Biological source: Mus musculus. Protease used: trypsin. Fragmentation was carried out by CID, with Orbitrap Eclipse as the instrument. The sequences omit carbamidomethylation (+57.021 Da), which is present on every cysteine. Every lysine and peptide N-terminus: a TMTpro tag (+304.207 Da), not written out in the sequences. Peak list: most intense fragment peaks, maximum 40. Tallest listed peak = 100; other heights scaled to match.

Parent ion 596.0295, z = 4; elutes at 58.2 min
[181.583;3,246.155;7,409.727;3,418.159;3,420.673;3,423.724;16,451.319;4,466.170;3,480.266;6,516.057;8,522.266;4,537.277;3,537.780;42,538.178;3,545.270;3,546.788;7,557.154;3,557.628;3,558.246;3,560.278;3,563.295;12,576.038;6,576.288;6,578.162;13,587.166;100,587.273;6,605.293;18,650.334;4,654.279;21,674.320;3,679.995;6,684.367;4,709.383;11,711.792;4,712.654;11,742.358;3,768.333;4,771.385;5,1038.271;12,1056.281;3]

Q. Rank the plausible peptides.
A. QFEHLDPQNQHT(+79.97)FEAR
Confidence in the match: 99%
Other candidates: n/a

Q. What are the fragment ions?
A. 246.155 is y2, 522.266 is y4, 420.673 is y6^2, 654.279 is y10^2, 711.792 is y11^2, 768.333 is y12^2, 558.246 is y13^3, 709.383 is b3, 423.724 is b4^2, 480.266 is b5^2, 537.780 is b6^2, 650.334 is b8^2, 771.385 is b10^2, 560.278 is b11^3, 712.654 is b14^3, 742.358 is y6-H3PO4

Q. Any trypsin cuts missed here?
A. No.

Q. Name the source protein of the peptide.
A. Nucleobindin-1 (Nucb1, Q02819), residues 136 to 151.

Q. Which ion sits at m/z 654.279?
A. The ion y10^2 gives the peak at m/z 654.279; it corresponds to the last 10 residues (PQNQHTFEAR), charge 2+.